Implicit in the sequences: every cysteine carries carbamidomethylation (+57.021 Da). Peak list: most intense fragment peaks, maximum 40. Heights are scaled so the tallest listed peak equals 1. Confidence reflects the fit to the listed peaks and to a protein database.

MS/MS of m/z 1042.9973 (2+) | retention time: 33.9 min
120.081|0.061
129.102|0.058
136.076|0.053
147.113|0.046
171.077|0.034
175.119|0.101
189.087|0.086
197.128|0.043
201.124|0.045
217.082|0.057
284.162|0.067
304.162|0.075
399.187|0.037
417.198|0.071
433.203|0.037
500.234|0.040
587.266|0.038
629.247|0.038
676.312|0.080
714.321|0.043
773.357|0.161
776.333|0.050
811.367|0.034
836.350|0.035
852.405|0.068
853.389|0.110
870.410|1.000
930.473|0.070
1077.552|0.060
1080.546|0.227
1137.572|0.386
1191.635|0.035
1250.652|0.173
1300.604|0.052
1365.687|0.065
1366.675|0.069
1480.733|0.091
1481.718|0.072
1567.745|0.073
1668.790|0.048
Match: TSLDTSN(+0.98)DLGPLPPGWEER
Confidence: probable, 90%
Runners-up: none close
Modified residues: deamidation on N7
Error: +4.9 ppm
Species: Homo sapiens
Observed mass: 2083.980 Da
Stretches of unproven order: T1-S2, L3-D4, S6-N7, P11-L12, G15-W16
Assigned peaks: b2-H2O at 171.077, y1 at 175.119, b2 at 189.087, int(SL) at 201.124, int(DT) at 217.082, b3-H2O at 284.162, y2 at 304.162, b4-H2O at 399.187, b4 at 417.198, y3 at 433.203, b5-H2O at 500.234, b6-H2O at 587.266, y5 at 676.312, y6 at 773.357, y7-H2O at 852.405, y7-NH3 at 853.389, y7 at 870.410, y9 at 1080.546, y10 at 1137.572, y11 at 1250.652, y12 at 1365.687, y14 at 1567.745, y15 at 1668.790

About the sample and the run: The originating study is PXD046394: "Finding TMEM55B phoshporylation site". This one is from Homo sapiens. Recorded for this sample: strain: U2OS; material: cells; genotype: TMEM55B wild type-GFP expression (adenovirus); extract: GFP pull-down, gel band, chymotrypsin digest. Acquired on Orbitrap Fusion Lumos with HCD.